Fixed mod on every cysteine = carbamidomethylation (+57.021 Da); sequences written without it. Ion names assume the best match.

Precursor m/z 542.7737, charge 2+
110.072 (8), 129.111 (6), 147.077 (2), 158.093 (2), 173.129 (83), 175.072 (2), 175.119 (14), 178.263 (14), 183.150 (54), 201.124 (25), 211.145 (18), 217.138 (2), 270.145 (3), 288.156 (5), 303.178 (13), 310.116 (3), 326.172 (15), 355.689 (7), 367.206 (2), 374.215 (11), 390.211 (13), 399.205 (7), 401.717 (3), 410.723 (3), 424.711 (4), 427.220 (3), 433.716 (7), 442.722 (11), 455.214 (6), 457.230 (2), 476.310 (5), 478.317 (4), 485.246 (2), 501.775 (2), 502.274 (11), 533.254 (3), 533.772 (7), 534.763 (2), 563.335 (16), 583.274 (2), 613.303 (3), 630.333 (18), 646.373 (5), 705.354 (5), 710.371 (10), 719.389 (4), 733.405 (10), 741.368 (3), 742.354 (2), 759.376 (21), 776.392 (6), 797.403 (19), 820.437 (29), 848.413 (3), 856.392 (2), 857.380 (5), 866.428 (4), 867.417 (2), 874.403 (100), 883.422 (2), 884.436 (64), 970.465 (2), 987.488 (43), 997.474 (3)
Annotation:
175.119 → y1
303.178 → y3
374.215 → y4
502.274 → y5
630.333 → y6
759.376 → y7
874.403 → y8
987.488 → y9
211.145 → b2
326.172 → b3
455.214 → b4
583.274 → b5
158.093 → y1-NH3
485.246 → y5-NH3
613.303 → y6-NH3
741.368 → y7-H2O
742.354 → y7-NH3
856.392 → y8-H2O
857.380 → y8-NH3
970.465 → y9-NH3
183.150 → a2
427.220 → a4
533.772 → prec-H2O++
Top candidate: PLDEQQAGAR
Confidence in the match: secure
Competing matches: n/a
Molecular formula: C44H73N15O17; Calculated mass: 1083.5309 Da; Cleavages seen: 8 of 9; Organism: Rhizobium etli; Stretches of unproven order: G8-A9

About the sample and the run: Sample from Rhizobium etli CFN 42. Conditions of this sample: strain: CFN42; material: free-living cells; setting: free-living culture; time: 6 h growth; medium: minimal medium with ammonium chloride and succinate. The protein sample was treated with trypsin for digestion. MS instrument: LTQ | fragmentation: HCD.